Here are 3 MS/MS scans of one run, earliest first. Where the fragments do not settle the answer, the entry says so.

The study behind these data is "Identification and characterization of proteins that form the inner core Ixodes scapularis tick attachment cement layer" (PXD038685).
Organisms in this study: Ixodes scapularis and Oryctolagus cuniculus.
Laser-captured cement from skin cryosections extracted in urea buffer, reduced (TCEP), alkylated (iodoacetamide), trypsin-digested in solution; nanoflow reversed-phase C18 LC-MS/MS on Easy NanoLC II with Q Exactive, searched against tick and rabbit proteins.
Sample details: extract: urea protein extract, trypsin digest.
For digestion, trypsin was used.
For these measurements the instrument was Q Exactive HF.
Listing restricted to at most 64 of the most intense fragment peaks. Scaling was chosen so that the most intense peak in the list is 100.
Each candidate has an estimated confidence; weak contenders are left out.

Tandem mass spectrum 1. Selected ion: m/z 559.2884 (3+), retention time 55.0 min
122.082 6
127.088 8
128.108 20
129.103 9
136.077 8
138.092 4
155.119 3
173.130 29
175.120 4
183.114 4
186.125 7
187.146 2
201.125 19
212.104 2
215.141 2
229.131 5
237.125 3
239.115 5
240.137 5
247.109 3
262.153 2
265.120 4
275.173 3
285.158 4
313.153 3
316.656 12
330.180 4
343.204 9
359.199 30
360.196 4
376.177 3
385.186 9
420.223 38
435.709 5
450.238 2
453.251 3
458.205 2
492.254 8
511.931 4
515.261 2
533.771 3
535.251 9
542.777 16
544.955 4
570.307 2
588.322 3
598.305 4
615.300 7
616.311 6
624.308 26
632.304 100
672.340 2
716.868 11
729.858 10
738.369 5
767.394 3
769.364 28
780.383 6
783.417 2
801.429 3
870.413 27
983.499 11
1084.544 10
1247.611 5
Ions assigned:
  175.120 y(1)
  262.153 y(2)
  420.223 y(4)
  535.251 y(5)
  632.304 y(6)
  316.656 y(6)^2+
  769.364 y(7)
  385.186 y(7)^2+
  870.413 y(8)
  435.709 y(8)^2+
  983.499 y(9)
  492.254 y(9)^2+
  1084.544 y(10)
  542.777 y(10)^2+
  1247.611 y(11)
  624.308 y(11)^2+
  738.369 y(13)^2+
  201.125 b(2)
  376.177 y(7)-H2O^2+
  533.771 y(10)-H2O^2+
  615.300 y(11)-H2O^2+
  729.858 y(13)-NH3^2+
  780.383 y(14)-NH3^2+
  183.114 b(2)-H2O
  240.137 b(3)-H2O
  173.130 a(2)
  187.146 internal-TL-CO
  215.141 internal-TL
  229.131 internal-GK(carb)
  237.125 internal-YT-CO
  239.115 internal-TH
  247.109 internal-YT-H2O
  265.120 internal-YT
  330.180 internal-TGK(carb)
  453.251 internal-TLTH
  136.077 imm Y
Candidates:
1. VTGK(carb)YTLTHPDGTSR - 90%
Formula: C71H114N22O25; Calculated mass: 1674.8325 Da; Mass error: +6.5 ppm

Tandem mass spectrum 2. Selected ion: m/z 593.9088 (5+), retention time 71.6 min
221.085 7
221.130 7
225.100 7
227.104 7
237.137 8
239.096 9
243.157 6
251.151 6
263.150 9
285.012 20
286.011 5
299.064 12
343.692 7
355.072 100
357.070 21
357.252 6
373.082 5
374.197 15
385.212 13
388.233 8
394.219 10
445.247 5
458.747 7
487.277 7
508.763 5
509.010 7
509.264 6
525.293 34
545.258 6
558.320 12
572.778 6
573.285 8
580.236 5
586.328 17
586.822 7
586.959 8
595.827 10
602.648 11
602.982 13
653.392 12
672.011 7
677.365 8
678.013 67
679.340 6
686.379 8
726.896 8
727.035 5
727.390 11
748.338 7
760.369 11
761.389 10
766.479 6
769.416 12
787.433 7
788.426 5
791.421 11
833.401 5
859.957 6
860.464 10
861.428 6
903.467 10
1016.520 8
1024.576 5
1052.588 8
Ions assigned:
  388.233 y(3)
  525.293 y(4)
  263.150 y(4)^2+
  653.392 y(5)
  766.479 y(6)
  677.365 y(11)^2+
  726.896 y(12)^2+
  791.421 y(13)^2+
  859.957 y(14)^2+
  903.467 y(15)^2+
  602.648 y(15)^3+
  1016.520 y(17)^2+
  678.013 y(17)^3+
  727.035 y(18)^3+
  237.137 b(2)
  374.197 b(3)
  487.277 b(4)
  558.320 b(5)
  686.379 b(6)
  343.692 b(6)^2+
  787.433 b(7)
  394.219 b(7)^2+
  769.416 b(7)-H2O
  385.212 b(7)-H2O^2+
  458.747 b(8)-H2O^2+
  225.100 internal-SH
  227.104 internal-PE
  251.151 internal-HI
  602.982 y(15)^3+ iso1
  860.464 y(14)^2+ iso1
Candidates:
1. VHHIAQTFPESHEVESLEELKHVNR - 75%

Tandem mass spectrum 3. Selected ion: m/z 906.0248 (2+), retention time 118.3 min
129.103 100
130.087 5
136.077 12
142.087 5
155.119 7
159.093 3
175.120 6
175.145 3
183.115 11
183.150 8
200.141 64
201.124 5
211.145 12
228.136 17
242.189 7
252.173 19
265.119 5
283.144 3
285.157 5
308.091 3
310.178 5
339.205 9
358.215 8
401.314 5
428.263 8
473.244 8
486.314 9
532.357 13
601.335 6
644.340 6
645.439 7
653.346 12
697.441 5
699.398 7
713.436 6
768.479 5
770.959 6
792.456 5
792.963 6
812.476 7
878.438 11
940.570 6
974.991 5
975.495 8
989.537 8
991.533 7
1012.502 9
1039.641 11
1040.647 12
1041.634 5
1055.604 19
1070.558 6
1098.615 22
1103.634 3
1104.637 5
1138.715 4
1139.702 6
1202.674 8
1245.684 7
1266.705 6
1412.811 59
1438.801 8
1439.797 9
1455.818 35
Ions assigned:
  310.178 y(2)
  473.244 y(3)
  644.340 y(4)
  1098.615 y(8)
  1245.684 y(9)
  1455.818 y(11)
  792.456 y(12)^2+
  228.136 b(2)
  713.436 b(6)
  129.103 y(1)-H2O
  130.087 y(1)-NH3
  1438.801 y(11)-NH3
  339.205 b(3)-NH3
  200.141 a(2)
  358.215 internal-PLF
  486.314 internal-KPLF
  699.398 internal-PLFPML
  136.077 imm Y
  792.963 y(12)^2+ iso1
  1439.797 y(11)-NH3 iso1
Candidates:
1. NLKPLFPMLLK(carb)YYK - 35%